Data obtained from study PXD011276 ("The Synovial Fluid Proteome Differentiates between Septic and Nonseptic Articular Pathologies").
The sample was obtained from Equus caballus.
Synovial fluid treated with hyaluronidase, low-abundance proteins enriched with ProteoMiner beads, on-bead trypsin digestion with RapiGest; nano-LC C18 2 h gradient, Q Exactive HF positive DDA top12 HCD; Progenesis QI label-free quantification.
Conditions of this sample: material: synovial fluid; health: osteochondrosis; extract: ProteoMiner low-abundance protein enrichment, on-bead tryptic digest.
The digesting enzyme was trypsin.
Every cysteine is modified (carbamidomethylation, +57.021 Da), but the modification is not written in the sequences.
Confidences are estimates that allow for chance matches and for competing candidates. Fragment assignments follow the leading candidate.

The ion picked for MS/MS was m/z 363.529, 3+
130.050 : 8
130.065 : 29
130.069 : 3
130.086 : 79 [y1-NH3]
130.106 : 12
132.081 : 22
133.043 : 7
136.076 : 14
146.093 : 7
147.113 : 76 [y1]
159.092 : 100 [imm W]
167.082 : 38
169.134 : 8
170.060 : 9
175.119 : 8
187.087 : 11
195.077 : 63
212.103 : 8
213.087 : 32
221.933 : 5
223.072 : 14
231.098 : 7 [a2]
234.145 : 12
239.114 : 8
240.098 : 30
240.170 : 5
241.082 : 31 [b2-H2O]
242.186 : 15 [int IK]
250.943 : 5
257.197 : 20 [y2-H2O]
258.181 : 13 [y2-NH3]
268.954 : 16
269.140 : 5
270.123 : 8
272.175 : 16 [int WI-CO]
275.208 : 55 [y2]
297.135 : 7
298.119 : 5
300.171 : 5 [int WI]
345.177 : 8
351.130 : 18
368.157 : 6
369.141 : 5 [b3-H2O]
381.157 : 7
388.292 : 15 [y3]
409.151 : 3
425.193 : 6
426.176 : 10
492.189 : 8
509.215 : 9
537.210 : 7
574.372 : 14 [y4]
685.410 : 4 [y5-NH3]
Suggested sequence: EEQQWIKK - very strong, 99%
PTMs: none; Bonds covered: 4 of 7; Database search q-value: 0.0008; Source protein: Collectin-12 (COLEC12, A0A3Q2HGB8); Residues: 702-709; Taxon: Equus caballus